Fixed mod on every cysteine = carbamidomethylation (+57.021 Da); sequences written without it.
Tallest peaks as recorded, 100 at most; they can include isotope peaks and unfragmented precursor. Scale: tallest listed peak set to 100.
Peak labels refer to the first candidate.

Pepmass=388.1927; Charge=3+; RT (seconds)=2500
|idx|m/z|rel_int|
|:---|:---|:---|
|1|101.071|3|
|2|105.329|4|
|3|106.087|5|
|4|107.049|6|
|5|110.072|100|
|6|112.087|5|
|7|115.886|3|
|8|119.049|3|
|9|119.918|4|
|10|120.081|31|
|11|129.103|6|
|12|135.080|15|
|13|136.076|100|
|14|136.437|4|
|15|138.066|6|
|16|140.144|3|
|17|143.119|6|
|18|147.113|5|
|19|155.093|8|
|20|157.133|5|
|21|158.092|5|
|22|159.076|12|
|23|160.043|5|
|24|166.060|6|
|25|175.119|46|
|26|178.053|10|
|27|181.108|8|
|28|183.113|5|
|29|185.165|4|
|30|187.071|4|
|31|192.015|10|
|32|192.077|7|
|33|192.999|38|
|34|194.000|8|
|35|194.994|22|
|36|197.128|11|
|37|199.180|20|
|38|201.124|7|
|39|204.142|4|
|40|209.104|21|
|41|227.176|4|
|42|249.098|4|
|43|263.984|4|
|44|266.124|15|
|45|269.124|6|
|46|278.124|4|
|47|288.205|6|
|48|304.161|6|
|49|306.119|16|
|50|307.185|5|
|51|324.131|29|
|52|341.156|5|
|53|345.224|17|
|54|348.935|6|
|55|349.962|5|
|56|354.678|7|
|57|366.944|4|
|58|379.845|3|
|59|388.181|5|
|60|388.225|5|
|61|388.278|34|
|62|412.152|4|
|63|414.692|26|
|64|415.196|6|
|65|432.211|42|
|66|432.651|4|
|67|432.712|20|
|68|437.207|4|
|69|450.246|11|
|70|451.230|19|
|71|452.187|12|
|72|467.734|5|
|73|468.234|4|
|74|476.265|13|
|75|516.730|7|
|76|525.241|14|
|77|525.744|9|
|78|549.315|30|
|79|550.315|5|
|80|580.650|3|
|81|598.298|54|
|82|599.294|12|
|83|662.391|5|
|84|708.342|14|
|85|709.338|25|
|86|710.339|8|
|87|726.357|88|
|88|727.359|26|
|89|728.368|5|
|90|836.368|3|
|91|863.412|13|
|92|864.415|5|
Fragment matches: 101.071 [Imm-Q], 110.072 [Imm-H], 112.087 [Imm-R-17], 120.081 [Imm-F], 158.092 [y1-17], 159.076 [int DA-28], 175.119 [y1], 181.108 [int AH-28], 187.071 [int DA], 201.124 [a2], 209.104 [int AH], 266.124 [int HQ], 304.161 [y2], 324.131 [int DAH], 354.678 [y5-18^2+], 432.211 [y6^2+], 432.712 [y6^2+ isotope], 451.230 [y3], 452.187 [int DAHQ], 467.734 [y7^2+], 468.234 [y7^2+ isotope], 516.730 [y8-17^2+], 525.241 [y8^2+], 525.744 [y8^2+ isotope], 598.298 [y4], 708.342 [y5-18], 709.338 [y5-17], 710.339 [y5-17 isotope], 726.357 [y5], 727.359 [y5 isotope], 728.368 [y5 2nd isotope], 863.412 [y6], 864.415 [y6 isotope]
First choice: IDAHQFFER (confidence 0.99)
Mods: none; Molecular formula: C53H75N15O15; Explained intensity: 53%; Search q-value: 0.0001; Neutral mass: 1161.556 Da; Residues whose order the peaks leave open: none

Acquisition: Protease for the digest: trypsin. Instrument = Q Exactive; fragmentation = HCD.